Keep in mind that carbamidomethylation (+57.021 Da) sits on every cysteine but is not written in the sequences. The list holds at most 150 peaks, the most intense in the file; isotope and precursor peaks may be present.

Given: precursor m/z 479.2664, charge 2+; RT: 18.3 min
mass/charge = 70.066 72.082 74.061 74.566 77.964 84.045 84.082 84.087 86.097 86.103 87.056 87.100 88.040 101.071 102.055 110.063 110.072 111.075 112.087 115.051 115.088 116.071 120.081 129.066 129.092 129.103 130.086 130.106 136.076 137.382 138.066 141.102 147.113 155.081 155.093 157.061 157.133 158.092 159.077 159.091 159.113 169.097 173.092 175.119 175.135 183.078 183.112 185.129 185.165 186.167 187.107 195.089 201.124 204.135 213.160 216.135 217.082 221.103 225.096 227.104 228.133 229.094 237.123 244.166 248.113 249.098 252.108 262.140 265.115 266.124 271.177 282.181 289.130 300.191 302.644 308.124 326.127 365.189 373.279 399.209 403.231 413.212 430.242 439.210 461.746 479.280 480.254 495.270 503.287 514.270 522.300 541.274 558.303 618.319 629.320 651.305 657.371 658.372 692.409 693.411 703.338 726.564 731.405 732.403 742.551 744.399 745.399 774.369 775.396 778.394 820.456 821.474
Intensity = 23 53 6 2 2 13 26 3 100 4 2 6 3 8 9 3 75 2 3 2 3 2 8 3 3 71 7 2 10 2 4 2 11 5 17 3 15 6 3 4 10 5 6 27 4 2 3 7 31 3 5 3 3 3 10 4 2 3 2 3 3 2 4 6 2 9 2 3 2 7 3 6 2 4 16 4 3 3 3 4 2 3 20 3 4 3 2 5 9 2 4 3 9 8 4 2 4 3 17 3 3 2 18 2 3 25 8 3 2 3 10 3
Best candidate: HQGIAYIR
Match confidence: 95%
Modified residues: none
Chemical formula: C43H68N14O11
Monoisotopic mass: 956.5192 Da
Matched intensity: 32%
Source protein: SPRY domain containing protein (A0A068Y2B6)
Position in protein: 280-287
Neutral mass: 956.518 Da
Explained peaks:
ion	m/z
imm(Q-NH3)	84.045
imm(L/I)	86.097
imm(L/I) 13C	87.100
imm(Q)	101.071
imm(H)	110.072
imm(H) 13C	111.075
imm(R-NH3)	112.087
imm(Y)	136.076
y1-NH3+	158.092
y1+	175.119
b2-H2O+	248.113
b2-NH3+	249.098
b2+	266.124
y2-NH3+	271.177
y4+	522.300
y6+	692.409
y6+ 13C	693.411
y7+	820.456
Likely interfering peptide: VLSVQPGTR, 2+, precursor 478.78. Ions: b2+ 213.160, b3+ 300.191, y4+ 430.242, y6+ 657.371, y7+ 744.399

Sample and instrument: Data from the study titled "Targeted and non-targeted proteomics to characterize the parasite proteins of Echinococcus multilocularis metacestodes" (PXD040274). The sample derives from Echinococcus multilocularis. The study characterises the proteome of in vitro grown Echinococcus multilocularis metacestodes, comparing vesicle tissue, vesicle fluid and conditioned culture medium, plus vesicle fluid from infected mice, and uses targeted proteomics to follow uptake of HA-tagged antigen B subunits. Sample conditions: material: metacestode vesicle tissue; method: nanoLC C18, Q Exactive, data-dependent label-free. The enzyme used for digestion was trypsin. Fragmented by HCD.